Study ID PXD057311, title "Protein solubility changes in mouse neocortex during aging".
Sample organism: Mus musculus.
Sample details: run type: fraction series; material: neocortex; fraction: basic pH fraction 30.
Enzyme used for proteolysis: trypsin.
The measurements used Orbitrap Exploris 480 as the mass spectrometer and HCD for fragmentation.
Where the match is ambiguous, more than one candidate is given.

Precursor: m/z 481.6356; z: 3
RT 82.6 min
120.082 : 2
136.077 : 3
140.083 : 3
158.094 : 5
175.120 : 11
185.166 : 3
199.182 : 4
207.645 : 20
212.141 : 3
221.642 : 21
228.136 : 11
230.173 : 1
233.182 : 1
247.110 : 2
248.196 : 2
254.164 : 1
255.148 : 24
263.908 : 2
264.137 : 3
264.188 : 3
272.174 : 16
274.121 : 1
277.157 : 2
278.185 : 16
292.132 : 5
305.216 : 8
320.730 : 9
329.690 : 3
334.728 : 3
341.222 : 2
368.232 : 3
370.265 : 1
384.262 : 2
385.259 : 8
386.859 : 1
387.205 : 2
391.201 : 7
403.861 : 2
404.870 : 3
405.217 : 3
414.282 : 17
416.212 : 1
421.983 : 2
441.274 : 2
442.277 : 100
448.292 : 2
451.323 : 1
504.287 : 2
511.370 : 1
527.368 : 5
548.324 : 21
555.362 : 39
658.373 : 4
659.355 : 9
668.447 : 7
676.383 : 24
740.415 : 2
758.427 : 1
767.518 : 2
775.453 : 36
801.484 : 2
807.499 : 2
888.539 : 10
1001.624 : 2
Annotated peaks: 175.120 -> y1 +R; 272.174 -> y2 +P; 385.259 -> y3 +L; 548.324 -> y4 +Y; 676.383 -> y5 +Q; 775.453 -> y6 +V; 888.539 -> y7 +I; 1001.624 -> y8 +L; 442.277 -> b1 +[+304.2071]-H; 221.642 -> b1++; 555.362 -> b2 +L; 278.185 -> b2++; 668.447 -> b3 +I; 334.728 -> b3++; 767.518 -> b4 +V; 384.262 -> b4++; 448.292 -> b5++ +Q; 158.094 -> y1-NH3; 254.164 -> y2-H2O; 255.148 -> y2-NH3; 368.232 -> y3-NH3; 659.355 -> y5-NH3; 758.427 -> y6-NH3; 414.282 -> a1; 527.368 -> a2; 228.136 -> int VQ; 264.137 -> int QY-CO; 277.157 -> int YL; 292.132 -> int QY; 341.222 -> int IVQ; 391.201 -> int VQY; 405.217 -> int QYL; 504.287 -> int IVQY; 136.077 -> imm. Y; 305.216 -> intact tag
Top candidate: [+304.2071]-HLIVQYLPR [99%]
Modified residues: a TMTpro tag on the N-terminus; Precursor error: +8.3 ppm; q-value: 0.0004; From protein: Small G protein signaling modulator 3 (Sgsm3, Q8VCZ6); Taxon: Mus musculus; Order not shown by the fragments: none